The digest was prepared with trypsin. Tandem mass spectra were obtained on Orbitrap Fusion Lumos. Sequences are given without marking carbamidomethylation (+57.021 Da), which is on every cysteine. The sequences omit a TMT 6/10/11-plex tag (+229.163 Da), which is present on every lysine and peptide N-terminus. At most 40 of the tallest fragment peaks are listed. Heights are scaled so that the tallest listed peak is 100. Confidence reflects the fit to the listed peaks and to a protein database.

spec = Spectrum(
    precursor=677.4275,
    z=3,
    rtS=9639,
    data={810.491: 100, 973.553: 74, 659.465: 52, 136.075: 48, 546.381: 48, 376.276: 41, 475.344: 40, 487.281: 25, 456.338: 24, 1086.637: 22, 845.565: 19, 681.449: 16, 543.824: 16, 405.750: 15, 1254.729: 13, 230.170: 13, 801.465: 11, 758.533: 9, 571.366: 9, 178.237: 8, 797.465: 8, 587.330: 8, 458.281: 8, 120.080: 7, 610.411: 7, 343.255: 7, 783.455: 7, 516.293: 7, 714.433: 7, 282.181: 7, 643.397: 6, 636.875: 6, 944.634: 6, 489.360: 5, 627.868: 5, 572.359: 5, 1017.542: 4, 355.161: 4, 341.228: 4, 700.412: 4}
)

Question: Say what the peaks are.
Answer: b6 (810.49), b7 (973.55), y4 (659.47), Imm-Y (136.08), y3 (546.38), y1 (376.28), y2 (475.34), b2 (456.34), b8 (1086.64), y6 (845.57), b5 (681.45), b10-H2O (1254.73), tag ion (230.17), y5 (758.53), b4 (610.41), b1 (343.26), y7 (944.63), internal PGAE (355.16)

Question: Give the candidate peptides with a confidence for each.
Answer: LLPGAEYLVSVIAVK
Conf.: 0.99
Other possibilities: none found

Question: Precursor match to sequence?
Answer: By calculation the m/z is 677.4270, which means an error of +0.7 ppm.

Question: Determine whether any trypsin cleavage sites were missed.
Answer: There are none.

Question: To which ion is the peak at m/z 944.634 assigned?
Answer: That's y7 at m/z 944.634, in other words the last 7 residues (VSVIAVK), charge 1+.

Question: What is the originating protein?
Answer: Tenascin C (TNC, A0ABI7X4E5), residues 1860 to 1874.